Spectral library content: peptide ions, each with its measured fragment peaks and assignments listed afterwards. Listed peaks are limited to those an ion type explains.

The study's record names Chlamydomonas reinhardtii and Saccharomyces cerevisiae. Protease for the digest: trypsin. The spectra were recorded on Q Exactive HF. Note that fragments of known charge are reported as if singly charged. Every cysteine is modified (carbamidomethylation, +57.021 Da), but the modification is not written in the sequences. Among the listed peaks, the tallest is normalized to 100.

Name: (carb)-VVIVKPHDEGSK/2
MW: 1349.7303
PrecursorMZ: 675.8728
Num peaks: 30
102.055 5 Imm-E
110.072 11 Imm-H
115.087 9 a1
129.102 39 y1-H2O
130.087 8 y1-NH3
143.082 41 b1
147.113 16 y1
185.165 11 VI-CO internal
213.160 9 VI internal
214.157 5 a2
228.171 11 VK internal
234.145 4 y2
242.150 91 b2
291.165 8 y3
312.228 9 VIV internal
327.239 5 a3
355.234 53 b3
420.208 12 y4
449.226 10 y8 2+
454.302 3 b4
479.190 4 PHDE internal
535.235 7 y5
672.294 14 y6
751.337 11 y7-H2O
769.347 100 y7
879.429 7 y8-H2O
897.443 36 y8
996.508 40 y9
1109.595 37 y10
1208.663 11 y11
Est. probability: 0.90

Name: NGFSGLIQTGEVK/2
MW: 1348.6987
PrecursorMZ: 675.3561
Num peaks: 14
120.081 75 Imm-F
129.102 100 y1-H2O
130.087 20 y1-NH3
147.113 35 y1
172.072 34 b2
319.141 28 b3
533.295 19 y5
661.352 17 y6
689.373 60 b7
774.433 36 y7
918.473 71 b9
944.545 25 y9
1031.567 57 y10
1178.626 20 y11
Est. probability: 0.99

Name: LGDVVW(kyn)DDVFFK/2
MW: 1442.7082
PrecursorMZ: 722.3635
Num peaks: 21
120.081 36 Imm-F
129.102 21 y1-H2O
130.086 8 y1-NH3
143.119 8 a2
147.113 21 y1
159.092 6 Imm-W
171.113 15 b2
272.124 14 GDV internal
286.139 100 b3
294.181 17 y2
330.130 6 DDV internal
357.213 45 a4
371.192 6 GDVV internal
385.208 18 b4
441.251 30 y3
520.206 6 VW(kyn)DD internal
540.317 15 y4
655.344 10 y5
770.372 15 y6
960.443 43 y7
1059.515 43 y8
Est. probability: 0.90

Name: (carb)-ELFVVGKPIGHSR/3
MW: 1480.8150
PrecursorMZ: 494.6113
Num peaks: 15
120.081 37 Imm-F
145.061 15 a1
173.056 47 b1
175.119 10 y1
258.145 10 a2
276.156 10 y5-H2O 2+
286.140 21 b2
360.230 5 LFV internal
433.210 7 b3
456.229 11 y4
666.368 100 y6
851.483 25 y8
950.553 28 y9
1049.627 11 y10
1196.692 8 y11
Est. probability: 0.90

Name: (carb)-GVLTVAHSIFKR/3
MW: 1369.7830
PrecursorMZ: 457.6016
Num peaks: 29
101.035 7 b1
110.072 17 Imm-H
112.088 6 Imm-R-NH3
120.081 27 Imm-F
172.108 18 a2
173.129 28 TV-CO internal
175.119 44 y1
185.164 14 VL-CO internal
187.144 12 LT-CO internal
197.131 8 LT-H2O internal
200.103 49 b2
201.124 15 TV internal
209.102 13 AH internal
213.161 6 VL internal
215.140 14 LT internal
313.188 6 b3
385.227 13 y6-H2O 2+
420.747 8 y7-H2O 2+
450.283 11 y3
563.365 8 y4
577.352 7 y10-H2O 2+
577.844 6 y10-NH3 2+
650.398 66 y5
787.456 89 y6
858.495 100 y7
957.562 50 y8
1040.604 13 y9-H2O
1058.610 85 y9
1171.695 67 y10
Est. probability: 0.85